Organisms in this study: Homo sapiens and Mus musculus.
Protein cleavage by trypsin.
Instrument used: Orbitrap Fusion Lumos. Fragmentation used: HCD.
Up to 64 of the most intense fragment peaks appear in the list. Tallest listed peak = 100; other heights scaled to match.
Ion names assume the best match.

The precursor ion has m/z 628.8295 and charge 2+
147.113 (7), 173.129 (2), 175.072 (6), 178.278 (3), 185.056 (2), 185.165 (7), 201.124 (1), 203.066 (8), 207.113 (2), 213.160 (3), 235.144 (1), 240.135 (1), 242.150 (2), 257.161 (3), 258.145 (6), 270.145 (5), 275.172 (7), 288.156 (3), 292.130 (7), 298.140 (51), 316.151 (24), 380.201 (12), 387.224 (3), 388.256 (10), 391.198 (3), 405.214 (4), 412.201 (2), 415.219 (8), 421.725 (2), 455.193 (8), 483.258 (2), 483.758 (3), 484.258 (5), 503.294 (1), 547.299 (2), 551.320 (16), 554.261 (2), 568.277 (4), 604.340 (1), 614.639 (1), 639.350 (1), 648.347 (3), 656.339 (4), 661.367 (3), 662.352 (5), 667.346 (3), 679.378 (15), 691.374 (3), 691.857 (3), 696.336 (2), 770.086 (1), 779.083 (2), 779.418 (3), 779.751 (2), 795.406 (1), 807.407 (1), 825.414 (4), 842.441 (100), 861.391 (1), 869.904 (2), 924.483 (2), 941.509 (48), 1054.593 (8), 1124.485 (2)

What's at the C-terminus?
Lysine (K).

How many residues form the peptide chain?
Length: 10 residues.

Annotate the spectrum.
  147.113 y1+
  173.129 int. SL-CO
  175.072 a2+
  185.056 b2-H2O+
  185.165 int. LV-CO
  201.124 int. SL
  203.066 b2+
  213.160 int. LV
  242.150 int. LQ
  257.161 y2-H2O+
  258.145 y2-NH3+
  275.172 y2+
  288.156 a3+
  292.130 int. YQ
  298.140 b3-H2O+
  316.151 b3+
  387.224 a4+
  388.256 y3+
  391.198 int. VYQ
  405.214 int. QYL
  415.219 b4+
  421.725 y6++
  455.193 int. YQY
  551.320 y4+
  554.261 int. VYQY
  568.277 int. YQYL
  662.352 y5-NH3+
  679.378 y5+
  825.414 y6-NH3+
  842.441 y6+
  924.483 y7-NH3+
  941.509 y7+
  1054.593 y8+

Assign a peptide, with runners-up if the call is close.
1. DSLVYQYLQK | 99%

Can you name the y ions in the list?
y1, y2, y3, y4, y5, y6, y7 and y8.

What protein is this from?
NHL repeat-containing protein 2 (NHLRC2, Q8NBF2, Homo sapiens), residues 35 to 44.